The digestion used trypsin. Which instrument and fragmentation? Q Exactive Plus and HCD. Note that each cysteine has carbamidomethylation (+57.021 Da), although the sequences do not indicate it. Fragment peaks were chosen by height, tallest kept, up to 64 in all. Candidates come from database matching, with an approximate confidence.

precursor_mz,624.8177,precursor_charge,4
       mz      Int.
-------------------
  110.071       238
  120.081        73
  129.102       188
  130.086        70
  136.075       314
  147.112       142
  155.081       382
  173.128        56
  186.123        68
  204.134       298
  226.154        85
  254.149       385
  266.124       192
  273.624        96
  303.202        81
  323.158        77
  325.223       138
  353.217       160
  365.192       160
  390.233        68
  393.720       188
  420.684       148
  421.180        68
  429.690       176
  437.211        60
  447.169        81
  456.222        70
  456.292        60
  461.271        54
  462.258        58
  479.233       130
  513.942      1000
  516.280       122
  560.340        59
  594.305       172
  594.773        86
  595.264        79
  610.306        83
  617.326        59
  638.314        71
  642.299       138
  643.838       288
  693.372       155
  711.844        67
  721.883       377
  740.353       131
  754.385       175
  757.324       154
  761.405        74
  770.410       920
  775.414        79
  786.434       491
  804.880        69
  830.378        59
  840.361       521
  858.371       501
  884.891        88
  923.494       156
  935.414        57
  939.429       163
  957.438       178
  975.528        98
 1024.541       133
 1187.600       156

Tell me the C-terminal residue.
Residue: lysine (K).

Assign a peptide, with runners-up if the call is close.
  AGHVNYDTVPGVVYTHPEVASVGK (0.99)

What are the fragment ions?
y1 at 147.112; y2 at 204.134; y3 at 303.202; y4 at 390.233; y5 at 461.271; y6 at 560.340; y8 at 786.434; y8++ at 393.720; y9 at 923.494; y10 at 1024.541; y11 at 1187.600; y11++ at 594.305; y12++ at 643.838; y13++ at 693.372; y14++ at 721.883; y15++ at 770.410; y15+++ at 513.942; b3 at 266.124; b4 at 365.192; b5 at 479.233; b6 at 642.299; b7 at 757.324; b8 at 858.371; b8++ at 429.690; b9 at 957.438; y1-H2O at 129.102; y1-NH3 at 130.086; y2-H2O at 186.123; y15-H2O++ at 761.405; b8-H2O at 840.361; b8-H2O++ at 420.684; b8-NH3++ at 421.180; b9-H2O at 939.429; a8 at 830.378; internal-PG at 155.081; internal-VPG at 254.149; internal-VPGV at 353.217; internal-PGVVY at 516.280; internal-PGVVYT at 617.326; Imm-H at 110.071; Imm-Y at 136.075

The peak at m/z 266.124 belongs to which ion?
The peak at m/z 266.124 is assigned to b3, which represents the first 3 residues (AGH), charge 1+.